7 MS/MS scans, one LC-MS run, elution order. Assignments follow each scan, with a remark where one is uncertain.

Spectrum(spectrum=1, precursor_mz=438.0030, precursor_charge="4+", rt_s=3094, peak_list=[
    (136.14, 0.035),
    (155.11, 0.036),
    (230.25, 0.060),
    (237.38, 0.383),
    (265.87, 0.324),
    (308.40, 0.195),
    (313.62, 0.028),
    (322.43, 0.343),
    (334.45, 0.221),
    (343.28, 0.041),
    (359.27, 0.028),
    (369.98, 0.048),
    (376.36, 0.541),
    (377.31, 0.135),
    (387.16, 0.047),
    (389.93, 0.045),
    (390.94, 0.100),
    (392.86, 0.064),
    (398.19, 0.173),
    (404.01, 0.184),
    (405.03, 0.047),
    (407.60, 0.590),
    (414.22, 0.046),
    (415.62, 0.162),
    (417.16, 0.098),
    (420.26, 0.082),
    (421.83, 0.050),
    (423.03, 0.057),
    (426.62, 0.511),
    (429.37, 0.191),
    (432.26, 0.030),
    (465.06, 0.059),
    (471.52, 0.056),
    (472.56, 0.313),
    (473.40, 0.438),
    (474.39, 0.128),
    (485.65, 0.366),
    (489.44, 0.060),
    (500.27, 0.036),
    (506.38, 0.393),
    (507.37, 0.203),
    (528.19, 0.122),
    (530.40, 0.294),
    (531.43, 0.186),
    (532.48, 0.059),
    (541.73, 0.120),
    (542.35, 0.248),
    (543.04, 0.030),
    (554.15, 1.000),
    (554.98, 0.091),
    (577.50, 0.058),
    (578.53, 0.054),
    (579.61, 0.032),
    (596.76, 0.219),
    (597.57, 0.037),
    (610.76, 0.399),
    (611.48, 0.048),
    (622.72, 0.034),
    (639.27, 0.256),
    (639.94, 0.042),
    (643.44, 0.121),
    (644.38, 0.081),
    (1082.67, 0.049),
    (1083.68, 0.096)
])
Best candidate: [+229.1629]-IYHYYIHGPK[+229.1629]
Match probability: 99%
Runners-up: none
Fragment ions: 136.14 [imm Y], 237.38 [y2^2], 265.87 [y3^2], 322.43 [b3^2], 334.45 [y4^2], 343.28 [b1], 359.27 [y1-NH3], 376.36 [y1], 377.31 [y1 13C], 390.94 [y5^2], 404.01 [b4^2], 407.60 [b7^3], 415.62 [y8^3], 426.62 [b8^3], 472.56 [y6^2], 473.40 [y2], 474.39 [y2 13C], 485.65 [b5^2], 506.38 [b2], 530.40 [y3], 541.73 [b6^2], 554.15 [y7^2], 610.76 [b7^2], 622.72 [y8^2], 639.27 [b8^2], 643.44 [b3], 1082.67 [b6]

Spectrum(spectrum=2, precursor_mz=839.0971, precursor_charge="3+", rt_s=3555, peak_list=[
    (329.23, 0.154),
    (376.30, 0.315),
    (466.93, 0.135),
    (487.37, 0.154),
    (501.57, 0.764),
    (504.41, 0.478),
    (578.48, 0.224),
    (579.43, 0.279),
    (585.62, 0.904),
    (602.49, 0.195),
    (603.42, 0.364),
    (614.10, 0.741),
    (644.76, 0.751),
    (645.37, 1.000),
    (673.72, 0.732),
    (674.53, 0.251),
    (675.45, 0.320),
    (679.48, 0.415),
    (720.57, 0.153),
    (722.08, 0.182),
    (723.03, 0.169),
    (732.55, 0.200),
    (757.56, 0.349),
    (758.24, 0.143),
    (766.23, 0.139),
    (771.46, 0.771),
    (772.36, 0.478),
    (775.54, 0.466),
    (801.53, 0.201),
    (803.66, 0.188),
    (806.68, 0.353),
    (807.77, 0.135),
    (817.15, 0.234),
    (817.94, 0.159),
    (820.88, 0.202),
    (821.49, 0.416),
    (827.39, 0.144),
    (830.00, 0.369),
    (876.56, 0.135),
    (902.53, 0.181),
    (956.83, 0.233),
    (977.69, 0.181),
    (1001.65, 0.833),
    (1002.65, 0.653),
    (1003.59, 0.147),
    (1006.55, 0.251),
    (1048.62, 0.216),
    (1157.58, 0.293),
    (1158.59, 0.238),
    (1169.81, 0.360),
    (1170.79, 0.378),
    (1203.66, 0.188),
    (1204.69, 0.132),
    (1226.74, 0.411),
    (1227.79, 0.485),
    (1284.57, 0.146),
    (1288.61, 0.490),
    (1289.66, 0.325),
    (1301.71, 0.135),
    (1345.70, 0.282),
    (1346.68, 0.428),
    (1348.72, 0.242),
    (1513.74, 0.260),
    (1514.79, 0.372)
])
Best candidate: [+229.1629]-GSAQM[+15.9949]DPPQMGPAPTEAVQK[+229.1629] as its M+1 isotope
Match probability: 98%
Runners-up: none
Fragment ions: 376.30 [y1], 466.93 [b7^2], 487.37 [y2-NH3], 501.57 [y7^2], 504.41 [y2], 579.43 [b9^2], 585.62 [y9^2], 603.42 [y3], 614.10 [y10^2], 644.76 [b10^2], 673.72 [b11^2], 674.53 [y4], 679.48 [y11^2], 722.08 [b12^2], 757.56 [b13^2], 803.66 [y5], 956.83 [b17^2], 1001.65 [y7], 1002.65 [y7 13C], 1157.58 [b9], 1158.59 [b9 13C], 1169.81 [y9], 1226.74 [y10], 1288.61 [b10], 1289.66 [b10 13C], 1345.70 [b11], 1513.74 [b13]

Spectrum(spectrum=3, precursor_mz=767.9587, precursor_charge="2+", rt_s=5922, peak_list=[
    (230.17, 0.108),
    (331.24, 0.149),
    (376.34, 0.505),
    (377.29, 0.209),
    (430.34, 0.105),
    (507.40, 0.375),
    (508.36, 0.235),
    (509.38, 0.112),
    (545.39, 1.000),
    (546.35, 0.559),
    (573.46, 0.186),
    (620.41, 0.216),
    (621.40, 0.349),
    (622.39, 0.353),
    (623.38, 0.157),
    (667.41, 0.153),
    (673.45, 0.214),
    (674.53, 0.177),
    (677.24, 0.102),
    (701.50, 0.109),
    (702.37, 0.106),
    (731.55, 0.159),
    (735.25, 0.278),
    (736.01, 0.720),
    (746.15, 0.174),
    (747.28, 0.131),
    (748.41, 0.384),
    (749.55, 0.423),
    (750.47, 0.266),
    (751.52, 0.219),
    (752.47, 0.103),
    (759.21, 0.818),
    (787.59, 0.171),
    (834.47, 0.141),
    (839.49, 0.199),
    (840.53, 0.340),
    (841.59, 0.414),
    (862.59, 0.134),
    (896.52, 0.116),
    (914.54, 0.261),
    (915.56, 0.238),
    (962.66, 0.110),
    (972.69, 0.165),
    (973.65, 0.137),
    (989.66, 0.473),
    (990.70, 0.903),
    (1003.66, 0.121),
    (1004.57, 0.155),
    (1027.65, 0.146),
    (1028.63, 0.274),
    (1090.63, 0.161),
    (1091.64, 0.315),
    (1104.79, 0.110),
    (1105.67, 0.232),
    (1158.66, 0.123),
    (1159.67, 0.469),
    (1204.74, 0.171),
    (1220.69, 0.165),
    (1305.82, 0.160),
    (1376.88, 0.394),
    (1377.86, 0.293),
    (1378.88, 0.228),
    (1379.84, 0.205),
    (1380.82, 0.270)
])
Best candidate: [+229.1629]-TVDQIQLMK[+229.1629] as its M+1 isotope
Match probability: 98%
Runners-up: none
Fragment ions: 331.24 [b1], 376.34 [y1], 430.34 [b2], 507.40 [y2], 545.39 [b3], 620.41 [y3], 673.45 [b4], 748.41 [y4], 896.52 [b6-H2O], 914.54 [b6], 989.66 [y6], 1027.65 [b7], 1104.79 [y7], 1158.66 [b8]

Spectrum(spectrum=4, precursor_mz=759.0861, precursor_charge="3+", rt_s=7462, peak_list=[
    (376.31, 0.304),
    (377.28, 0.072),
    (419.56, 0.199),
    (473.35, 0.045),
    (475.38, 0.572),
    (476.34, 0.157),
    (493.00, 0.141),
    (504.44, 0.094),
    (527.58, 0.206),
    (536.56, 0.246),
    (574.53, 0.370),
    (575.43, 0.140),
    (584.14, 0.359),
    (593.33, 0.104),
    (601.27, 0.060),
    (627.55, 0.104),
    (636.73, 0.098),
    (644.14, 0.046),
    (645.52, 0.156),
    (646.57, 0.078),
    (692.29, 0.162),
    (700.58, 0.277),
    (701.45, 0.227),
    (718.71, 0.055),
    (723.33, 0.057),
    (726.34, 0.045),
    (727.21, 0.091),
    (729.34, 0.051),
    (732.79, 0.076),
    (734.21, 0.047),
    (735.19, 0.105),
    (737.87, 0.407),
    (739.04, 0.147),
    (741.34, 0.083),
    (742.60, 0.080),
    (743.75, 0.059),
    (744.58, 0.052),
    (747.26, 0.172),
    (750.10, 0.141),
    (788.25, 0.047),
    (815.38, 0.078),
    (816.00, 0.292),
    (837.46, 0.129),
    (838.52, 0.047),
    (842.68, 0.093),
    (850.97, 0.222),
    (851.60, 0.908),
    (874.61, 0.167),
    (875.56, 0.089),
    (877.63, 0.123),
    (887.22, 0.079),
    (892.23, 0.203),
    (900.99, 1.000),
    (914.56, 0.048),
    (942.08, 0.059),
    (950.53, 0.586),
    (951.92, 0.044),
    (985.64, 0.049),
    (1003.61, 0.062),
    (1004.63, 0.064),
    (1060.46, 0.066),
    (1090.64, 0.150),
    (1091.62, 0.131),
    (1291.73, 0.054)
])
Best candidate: [+229.1629]-EEIVHFSISEDNAVVK[+229.1629] as its M+1 isotope
Match probability: 75%
Runners-up: [+229.1629]-EEIVHFSISEDN[+0.9840]AVVK[+229.1629] [20%]
The 1 Da shift has two readings: isotope or deamidation.
Fragment ions (best match): 376.31 [y1], 377.28 [y1 13C], 419.56 [b5^2], 475.38 [y2], 476.34 [y2 13C], 493.00 [b6^2], 536.56 [b7^2], 574.53 [y3], 575.43 [y3 13C], 584.14 [b8-H2O^2], 601.27 [b3], 627.55 [y4-H2O or b9-H2O^2], 645.52 [y4], 646.57 [y4 13C], 742.60 [y5-NH3], 788.25 [y12^2], 815.38 [b12^2], 837.46 [b5 or y13^2], 850.97 [b13^2], 874.61 [y6], 875.56 [y6 13C], 985.64 [y7-H2O], 1003.61 [y7], 1090.64 [y8], 1091.62 [y8 13C]

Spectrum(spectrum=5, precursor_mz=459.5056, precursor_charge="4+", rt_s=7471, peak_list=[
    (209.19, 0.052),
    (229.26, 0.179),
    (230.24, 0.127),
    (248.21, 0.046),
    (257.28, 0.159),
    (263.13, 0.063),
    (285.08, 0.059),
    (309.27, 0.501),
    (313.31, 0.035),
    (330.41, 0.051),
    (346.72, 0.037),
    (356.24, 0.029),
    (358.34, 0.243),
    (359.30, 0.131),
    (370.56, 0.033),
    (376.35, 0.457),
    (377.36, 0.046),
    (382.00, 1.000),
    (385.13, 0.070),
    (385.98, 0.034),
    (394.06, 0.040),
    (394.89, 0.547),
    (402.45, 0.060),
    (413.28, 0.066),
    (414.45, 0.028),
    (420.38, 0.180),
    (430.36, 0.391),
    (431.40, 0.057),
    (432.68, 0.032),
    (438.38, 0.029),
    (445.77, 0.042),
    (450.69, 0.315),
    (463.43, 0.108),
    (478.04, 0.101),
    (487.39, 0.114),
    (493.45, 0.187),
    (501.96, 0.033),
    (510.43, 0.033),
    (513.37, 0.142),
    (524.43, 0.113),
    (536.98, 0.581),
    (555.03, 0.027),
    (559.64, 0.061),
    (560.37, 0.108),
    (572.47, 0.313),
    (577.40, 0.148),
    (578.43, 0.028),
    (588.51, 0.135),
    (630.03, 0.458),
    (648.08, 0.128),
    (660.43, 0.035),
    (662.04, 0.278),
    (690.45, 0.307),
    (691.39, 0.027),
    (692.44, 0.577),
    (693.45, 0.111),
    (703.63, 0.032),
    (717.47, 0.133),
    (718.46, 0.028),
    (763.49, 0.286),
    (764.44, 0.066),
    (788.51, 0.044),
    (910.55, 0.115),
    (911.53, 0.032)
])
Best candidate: [+229.1629]-SLFDAFHAGFHK[+229.1629]
Match probability: 99%
Runners-up: none
Fragment ions: 257.28 [y2^2], 309.27 [y6^3], 358.34 [y1-H2O or y7^3], 376.35 [y1], 377.36 [y1 13C], 382.00 [y8^3], 394.89 [y5^2], 420.38 [y9^3], 430.36 [b2], 431.40 [b2 13C], 463.43 [y6^2], 487.39 [b11^3], 513.37 [y2], 524.43 [b7^2], 536.98 [y7^2], 572.47 [y8^2], 577.40 [b3], 578.43 [b3 13C], 588.51 [b9^2], 630.03 [y9^2], 660.43 [y3], 662.04 [b10^2], 692.44 [b4], 693.45 [b4 13C], 703.63 [y10^2], 717.47 [y4], 718.46 [y4 13C], 763.49 [b5], 764.44 [b5 13C], 788.51 [y5], 910.55 [b6], 911.53 [b6 13C]

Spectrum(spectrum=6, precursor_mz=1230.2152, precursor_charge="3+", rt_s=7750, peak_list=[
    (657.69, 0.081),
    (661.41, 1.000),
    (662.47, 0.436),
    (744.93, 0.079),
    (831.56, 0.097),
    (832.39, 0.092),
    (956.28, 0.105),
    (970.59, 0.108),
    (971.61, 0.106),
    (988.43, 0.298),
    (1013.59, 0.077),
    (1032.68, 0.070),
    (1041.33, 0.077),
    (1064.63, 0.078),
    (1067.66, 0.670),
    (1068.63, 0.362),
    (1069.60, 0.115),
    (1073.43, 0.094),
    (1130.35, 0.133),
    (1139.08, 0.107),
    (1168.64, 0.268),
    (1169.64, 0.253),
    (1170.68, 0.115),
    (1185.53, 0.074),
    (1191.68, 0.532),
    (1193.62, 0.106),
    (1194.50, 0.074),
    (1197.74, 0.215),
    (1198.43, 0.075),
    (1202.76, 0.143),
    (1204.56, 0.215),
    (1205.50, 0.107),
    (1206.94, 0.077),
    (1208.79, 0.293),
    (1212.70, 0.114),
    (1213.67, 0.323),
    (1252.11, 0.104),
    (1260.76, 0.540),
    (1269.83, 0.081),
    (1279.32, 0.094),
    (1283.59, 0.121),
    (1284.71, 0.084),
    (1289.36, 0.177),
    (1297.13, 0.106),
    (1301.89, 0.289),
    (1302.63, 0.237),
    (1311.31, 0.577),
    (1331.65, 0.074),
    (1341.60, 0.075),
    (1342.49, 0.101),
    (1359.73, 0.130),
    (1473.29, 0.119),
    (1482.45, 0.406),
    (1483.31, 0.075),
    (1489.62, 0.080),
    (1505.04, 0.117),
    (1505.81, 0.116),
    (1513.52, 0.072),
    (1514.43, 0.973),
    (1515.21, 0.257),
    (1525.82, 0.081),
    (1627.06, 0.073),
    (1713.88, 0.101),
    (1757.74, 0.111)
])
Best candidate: [+229.1629]-VEEEDEEDHM[+15.9949]WGQ[+0.9840]DSTLQDTPPPDPEIFR as its M+1 isotope
Match probability: 60%
Runners-up: [+229.1629]-VEEEDEEDHM[+15.9949]WGQDSTLQ[+0.9840]DTPPPDPEIFR as its M+1 isotope [30%]
Fragment ions (best match): 661.41 [y5], 662.47 [y5 13C], 744.93 [b10^2], 831.56 [b5], 970.59 [y8], 988.43 [b14^2], 1067.66 [y9], 1068.63 [y9 13C], 1073.43 [b16-H2O^2], 1139.08 [b17^2], 1168.64 [y10], 1204.56 [b8], 1205.50 [b8 13C], 1260.76 [b19^2], 1283.59 [y11], 1284.71 [y11 13C], 1311.31 [b20^2], 1341.60 [b9], 1359.73 [b21^2], 1514.43 [b24^2], 1627.06 [b26^2], 1757.74 [b28^2]

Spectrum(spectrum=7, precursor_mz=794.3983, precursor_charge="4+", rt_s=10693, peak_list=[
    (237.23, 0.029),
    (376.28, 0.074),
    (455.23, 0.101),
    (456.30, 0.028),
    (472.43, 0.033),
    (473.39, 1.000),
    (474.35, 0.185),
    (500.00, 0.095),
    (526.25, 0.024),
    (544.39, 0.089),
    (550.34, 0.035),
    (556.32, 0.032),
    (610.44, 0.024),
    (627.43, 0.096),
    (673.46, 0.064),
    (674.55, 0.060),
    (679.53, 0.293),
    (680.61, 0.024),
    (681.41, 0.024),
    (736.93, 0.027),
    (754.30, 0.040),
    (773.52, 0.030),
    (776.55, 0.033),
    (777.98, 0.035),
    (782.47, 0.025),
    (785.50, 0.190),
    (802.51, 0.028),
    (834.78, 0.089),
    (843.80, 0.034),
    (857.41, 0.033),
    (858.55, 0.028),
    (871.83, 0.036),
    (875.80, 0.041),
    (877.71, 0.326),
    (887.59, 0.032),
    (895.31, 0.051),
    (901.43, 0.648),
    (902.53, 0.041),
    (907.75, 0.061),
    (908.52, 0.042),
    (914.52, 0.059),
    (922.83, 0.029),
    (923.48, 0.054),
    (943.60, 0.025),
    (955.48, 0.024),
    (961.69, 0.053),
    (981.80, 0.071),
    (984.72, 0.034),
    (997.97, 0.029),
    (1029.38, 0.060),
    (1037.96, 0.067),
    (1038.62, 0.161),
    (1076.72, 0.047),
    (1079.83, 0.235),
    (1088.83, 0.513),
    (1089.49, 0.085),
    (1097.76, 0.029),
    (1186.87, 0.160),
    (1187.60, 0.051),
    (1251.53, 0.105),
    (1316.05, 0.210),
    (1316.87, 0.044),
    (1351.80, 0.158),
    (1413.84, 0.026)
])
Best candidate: no reliable match

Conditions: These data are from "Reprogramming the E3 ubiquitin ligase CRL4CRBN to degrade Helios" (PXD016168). The sample under study is from Homo sapiens. The sample: run type: fraction series; strain: Jurkat; material: cells; health: T-cell acute lymphoblastic leukemia cell line; time: 4 hours; tmt channels: vehicle (DMSO) x3, ALV1 1 µM, ALV2 1 µM; fraction: 11. The digestion used trypsin. MS instrument: Orbitrap Fusion Lumos | fragmentation: CID. Low-resolution MS/MS; allow 0.5 m/z on fragment masses.